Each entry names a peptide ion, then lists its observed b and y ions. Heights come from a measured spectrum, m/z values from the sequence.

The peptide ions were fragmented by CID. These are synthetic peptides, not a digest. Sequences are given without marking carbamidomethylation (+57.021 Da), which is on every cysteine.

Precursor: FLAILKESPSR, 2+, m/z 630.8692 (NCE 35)
261.160;28.76(b2)  262.151;4.64(y2)  288.143;0.79(y5^2)  332.197;42.94(b3)  343.734;1.00(b6^2)  352.190;4.35(y6^2)  359.204;8.95(y3)  408.732;6.42(y7^2)
445.281;33.91(b4)  446.236;51.76(y4)  465.274;12.89(y8^2)  500.793;67.43(y9^2)  543.813;0.31(b10^2)  557.335;20.24(y10^2)  558.365;14.79(b5)  575.278;68.75(y5)
686.460;4.17(b6)  703.373;85.35(y6)  815.503;21.61(b7)  816.457;100.00(y7)  902.535;7.79(b8)  929.541;19.30(y8)  999.587;0.50(b9)  1000.579;29.15(y9)
1086.619;1.88(b10)  1113.663;0.95(y10)

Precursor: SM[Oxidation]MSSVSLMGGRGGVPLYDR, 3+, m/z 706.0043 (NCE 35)
227.108;0.91(y3^2)  235.075;5.70(b2)  290.146;0.39(y2)  332.177;2.28(y5^2)  366.115;4.03(b3)  410.222;0.14(y7^2)  453.147;4.11(b4)  453.209;4.11(y3)
516.783;1.59(y9^2)  540.179;2.92(b5)  545.294;4.03(y10^2)  566.293;2.16(y4)  573.804;11.65(y11^2)  620.778;2.16(b12^2)  639.248;15.91(b6)  639.325;15.91(y12^2)
649.289;4.53(b13^2)  663.346;21.62(y5)  677.799;11.42(b14^2)  695.867;7.61(y13^2)  726.280;2.79(b7)  727.333;9.10(b15^2)  739.383;28.71(y14^2)  762.414;2.28(y6)
775.860;0.97(b16^2)  788.917;11.63(y15^2)  819.436;1.81(y7)  832.402;26.44(b17^2)  832.433;26.44(y16^2)  839.364;2.78(b8)  875.949;56.93(y17^2)  876.457;56.93(y8)
913.934;1.52(b18^2)  941.469;100.00(y18^2)  970.404;4.82(b9)  971.447;4.50(b19^2)  1027.426;1.02(b10)  1032.558;0.45(y9)  1084.447;0.85(b11)  1089.580;0.39(y10)
1146.601;0.35(y11)  1240.548;0.34(b12)  1354.591;0.08(b14)  1453.660;1.66(b15)

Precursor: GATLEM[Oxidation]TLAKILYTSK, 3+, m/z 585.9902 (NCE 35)
168.100;0.45(y3^2)  230.114;3.69(b3)  234.145;0.63(y2)  306.174;0.71(y5^2)  335.193;2.15(y3)  343.198;3.11(b4)  362.716;0.62(y6^2)  426.763;4.80(y7^2)
462.282;10.10(y8^2)  472.240;2.64(b5)  498.256;16.64(y4)  516.773;8.24(b10^2)  518.824;3.95(y9^2)  569.348;7.79(y10^2)  611.340;14.48(y5)  619.276;0.91(b6)
629.857;12.34(b12^2)  642.865;17.53(y11^2)  707.387;100.00(y12^2)  711.389;4.01(b13^2)  720.323;1.48(b7)  724.424;7.77(y6)  761.913;2.09(b14^2)  763.929;54.14(y13^2)
805.429;2.52(b15^2)  814.452;34.18(y14^2)  833.407;1.94(b8)  849.971;1.16(y15^2)  852.519;0.64(y7)  904.444;3.52(b9)  923.556;0.50(y8)  1032.539;1.73(b10)
1036.640;0.05(y9)  1137.688;0.14(y10)  1145.623;0.89(b11)  1258.708;0.11(b12)